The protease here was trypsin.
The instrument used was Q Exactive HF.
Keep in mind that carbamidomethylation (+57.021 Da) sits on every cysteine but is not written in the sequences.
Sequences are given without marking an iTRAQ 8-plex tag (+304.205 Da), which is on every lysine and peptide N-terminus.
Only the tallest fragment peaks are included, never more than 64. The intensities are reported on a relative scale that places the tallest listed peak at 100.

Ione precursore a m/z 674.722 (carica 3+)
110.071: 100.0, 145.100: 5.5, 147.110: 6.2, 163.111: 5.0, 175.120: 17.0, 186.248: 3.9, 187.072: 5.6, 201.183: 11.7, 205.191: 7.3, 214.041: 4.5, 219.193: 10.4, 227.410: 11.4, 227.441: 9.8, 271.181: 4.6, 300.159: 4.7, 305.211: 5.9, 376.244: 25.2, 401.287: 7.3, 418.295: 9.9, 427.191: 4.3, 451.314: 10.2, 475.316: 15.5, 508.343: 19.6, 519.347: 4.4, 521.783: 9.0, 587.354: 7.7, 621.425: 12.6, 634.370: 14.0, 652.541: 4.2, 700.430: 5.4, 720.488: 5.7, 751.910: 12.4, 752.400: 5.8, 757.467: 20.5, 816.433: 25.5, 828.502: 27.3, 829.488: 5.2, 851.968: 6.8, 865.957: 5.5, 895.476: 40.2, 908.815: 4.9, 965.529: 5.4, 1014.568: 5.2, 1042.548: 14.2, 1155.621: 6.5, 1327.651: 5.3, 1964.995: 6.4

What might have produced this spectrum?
{"LTDFNFLM[Oxidation]VLGK": "very strong"}

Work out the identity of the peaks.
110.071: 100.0 none, 145.100: 5.5 none, 147.110: 6.2 none, 163.111: 5.0 none, 175.120: 17.0 none, 186.248: 3.9 none, 187.072: 5.6 none, 201.183: 11.7 none, 205.191: 7.3 none, 214.041: 4.5 none, 219.193: 10.4 none, 227.410: 11.4 none, 227.441: 9.8 none, 271.181: 4.6 none, 300.159: 4.7 none, 305.211: 5.9 tag ion, 376.244: 25.2 none, 401.287: 7.3 none, 418.295: 9.9 b1, 427.191: 4.3 none, 451.314: 10.2 y1, 475.316: 15.5 none, 508.343: 19.6 y2, 519.347: 4.4 b2, 521.783: 9.0 none, 587.354: 7.7 none, 621.425: 12.6 y3, 634.370: 14.0 b3, 652.541: 4.2 none, 700.430: 5.4 none, 720.488: 5.7 y4, 751.910: 12.4 none, 752.400: 5.8 y10^2, 757.467: 20.5 none, 816.433: 25.5 none, 828.502: 27.3 none, 829.488: 5.2 none, 851.968: 6.8 none, 865.957: 5.5 none, 895.476: 40.2 b5, 908.815: 4.9 none, 965.529: 5.4 none, 1014.568: 5.2 none, 1042.548: 14.2 b6, 1155.621: 6.5 b7, 1327.651: 5.3 none, 1964.995: 6.4 none

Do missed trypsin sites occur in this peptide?
Count: 0.

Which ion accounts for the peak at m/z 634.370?
At m/z 634.370 the ion is b3, which denotes the first 3 residues (LTD), charge 1+.